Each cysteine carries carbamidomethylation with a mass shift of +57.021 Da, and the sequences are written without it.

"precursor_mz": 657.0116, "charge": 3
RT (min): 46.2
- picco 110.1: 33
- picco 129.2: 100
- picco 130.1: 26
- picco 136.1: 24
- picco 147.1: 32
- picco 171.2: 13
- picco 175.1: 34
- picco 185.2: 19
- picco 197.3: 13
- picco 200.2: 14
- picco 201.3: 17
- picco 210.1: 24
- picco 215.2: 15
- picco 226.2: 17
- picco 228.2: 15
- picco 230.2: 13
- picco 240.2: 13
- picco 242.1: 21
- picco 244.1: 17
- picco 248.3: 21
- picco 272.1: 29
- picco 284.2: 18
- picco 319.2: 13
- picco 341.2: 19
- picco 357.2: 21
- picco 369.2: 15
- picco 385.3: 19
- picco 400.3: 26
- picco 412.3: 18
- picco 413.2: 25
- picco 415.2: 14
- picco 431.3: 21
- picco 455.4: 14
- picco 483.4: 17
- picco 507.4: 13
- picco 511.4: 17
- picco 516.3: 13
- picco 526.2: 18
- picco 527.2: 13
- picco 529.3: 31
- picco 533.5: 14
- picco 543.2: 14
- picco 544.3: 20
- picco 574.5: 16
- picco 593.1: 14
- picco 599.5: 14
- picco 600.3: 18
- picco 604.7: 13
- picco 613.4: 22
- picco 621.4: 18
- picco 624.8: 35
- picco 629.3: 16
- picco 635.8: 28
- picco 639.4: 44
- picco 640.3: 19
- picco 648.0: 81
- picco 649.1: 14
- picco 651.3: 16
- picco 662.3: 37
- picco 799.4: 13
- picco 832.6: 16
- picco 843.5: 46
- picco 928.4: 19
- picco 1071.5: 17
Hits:
1) KLGM[+15.9949]KPGEAIEHPW[+31.9898]VTK, probability 80%
2) something else, probability 20%
Marked peaks:
H immonium 110.1
y1-H2O 129.2
y1 147.1
b2 242.1
y2 248.3
y6++ 400.3
y10++ 621.4
prec-H2O+++ 651.3
y5 662.3
y6 799.4
y7 928.4

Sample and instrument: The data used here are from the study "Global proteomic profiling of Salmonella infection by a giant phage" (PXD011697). Organism(s): Salmonella phage SPN3US. Sample conditions: material: cells; medium: M9CA medium with glucose. Enzymatic digestion was performed using trypsin. Spectrometer: Orbitrap Fusion Lumos. MS2 resolution: low (0.5 m/z tolerance).